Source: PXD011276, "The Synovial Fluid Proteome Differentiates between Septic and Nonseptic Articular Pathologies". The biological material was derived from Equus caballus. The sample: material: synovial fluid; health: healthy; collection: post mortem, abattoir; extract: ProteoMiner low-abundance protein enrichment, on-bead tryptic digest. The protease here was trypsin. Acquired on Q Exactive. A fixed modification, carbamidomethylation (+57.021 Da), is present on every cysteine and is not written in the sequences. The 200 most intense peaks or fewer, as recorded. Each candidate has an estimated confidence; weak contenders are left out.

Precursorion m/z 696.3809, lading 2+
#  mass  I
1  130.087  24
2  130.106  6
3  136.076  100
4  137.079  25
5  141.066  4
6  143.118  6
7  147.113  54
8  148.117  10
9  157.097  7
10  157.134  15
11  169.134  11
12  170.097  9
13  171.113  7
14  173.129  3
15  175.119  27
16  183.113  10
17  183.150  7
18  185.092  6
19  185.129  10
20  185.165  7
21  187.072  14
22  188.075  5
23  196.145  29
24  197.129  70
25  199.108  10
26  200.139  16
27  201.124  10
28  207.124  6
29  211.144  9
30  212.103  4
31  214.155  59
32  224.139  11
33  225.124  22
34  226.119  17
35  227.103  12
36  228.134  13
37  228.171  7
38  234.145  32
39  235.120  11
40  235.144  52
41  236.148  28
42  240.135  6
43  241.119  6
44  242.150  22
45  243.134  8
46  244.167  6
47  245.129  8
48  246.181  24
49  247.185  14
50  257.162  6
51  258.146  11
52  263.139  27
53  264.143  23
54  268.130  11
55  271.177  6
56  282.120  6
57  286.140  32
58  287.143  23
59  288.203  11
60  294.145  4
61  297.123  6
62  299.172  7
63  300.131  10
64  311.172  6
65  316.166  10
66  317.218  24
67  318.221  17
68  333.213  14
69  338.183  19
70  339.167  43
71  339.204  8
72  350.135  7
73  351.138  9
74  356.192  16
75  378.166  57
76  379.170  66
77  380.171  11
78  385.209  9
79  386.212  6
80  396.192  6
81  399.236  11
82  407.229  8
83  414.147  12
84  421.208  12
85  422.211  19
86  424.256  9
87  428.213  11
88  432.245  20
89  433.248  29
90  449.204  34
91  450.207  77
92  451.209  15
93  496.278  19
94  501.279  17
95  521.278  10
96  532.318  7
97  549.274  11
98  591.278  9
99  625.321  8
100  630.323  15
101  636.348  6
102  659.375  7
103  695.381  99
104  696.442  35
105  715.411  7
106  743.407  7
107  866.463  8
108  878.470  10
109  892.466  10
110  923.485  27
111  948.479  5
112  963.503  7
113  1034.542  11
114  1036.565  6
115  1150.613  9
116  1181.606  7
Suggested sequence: QINIGGALEYVSK 99%
Calculated mass: 1390.7456 Da
Error: +1.2 ppm
Bond coverage: 9 of 12
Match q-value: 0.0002
Taxon: Equus caballus
Neutral mass: 1390.747 Da
Residues whose order the peaks leave open: Q1-I2, G6-L8
Annotated peaks:
y1-NH3 130.087
immonium Y 136.076
immonium Y isotope 137.079
y1 147.113
y1 isotope 148.117
a2 214.155
b2-H2O 224.139
b2-NH3 225.124
IGG internal 228.134
y2 234.145
b2 242.150
IGGA internal 299.172
y3 333.213
b3-H2O 338.183
b3-NH3 339.167
b3 356.192
y4 496.278
y5 625.321
b7-H2O 636.348
y8 866.463
b9-H2O 878.470
y9 923.485
y10 1036.565
y11 1150.613
Another precursor seems to contribute: RKTDELPQLVTLPHPNLHGPEILDVPSTVQK, 5+, precursor 695.19. Ions: b4 501.279, b5 630.323, y6 659.375, b6 743.407